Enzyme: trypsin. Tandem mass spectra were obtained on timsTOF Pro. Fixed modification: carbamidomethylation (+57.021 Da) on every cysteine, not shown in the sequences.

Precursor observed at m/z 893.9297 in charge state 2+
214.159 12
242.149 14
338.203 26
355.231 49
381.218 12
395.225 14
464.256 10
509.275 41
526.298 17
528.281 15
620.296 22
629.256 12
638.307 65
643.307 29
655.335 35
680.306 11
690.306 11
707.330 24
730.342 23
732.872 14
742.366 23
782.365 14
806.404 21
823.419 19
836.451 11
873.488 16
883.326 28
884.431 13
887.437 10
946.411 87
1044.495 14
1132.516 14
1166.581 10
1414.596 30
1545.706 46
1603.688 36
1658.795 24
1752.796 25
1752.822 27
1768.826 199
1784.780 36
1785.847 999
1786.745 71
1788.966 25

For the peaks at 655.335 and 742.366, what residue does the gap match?
The peaks are 87.031 apart, matching serine (S) with residue mass 87.032.

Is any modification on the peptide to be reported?
Yes. The peptide carries the following: deamidation on N12.

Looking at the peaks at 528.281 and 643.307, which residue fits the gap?
Peak-to-peak difference 115.026; matches asparagine (N) with deamidation, residue mass 115.027.

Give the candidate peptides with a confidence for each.
QLLGNESVSESN[Deamidated]FYAK
ID confidence: confident, 99%

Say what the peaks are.
946.411 -> y8, 638.307 -> b6-NH3, 355.231 -> b3, 1545.706 -> y14, 509.275 -> b5-NH3, 655.335 -> b6, 1414.596 -> y13-H2O, 643.307 -> y5, 338.203 -> b3-NH3, 1658.795 -> y15, 730.342 -> y6, 742.366 -> b7, 823.419 -> b8-H2O, 526.298 -> b5, 528.281 -> y4, 395.225 -> b4-NH3, 1132.516 -> y10, 242.149 -> b2, 381.218 -> y3, 214.159 -> a2

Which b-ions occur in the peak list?
b2, b3, b5, b6 and b7.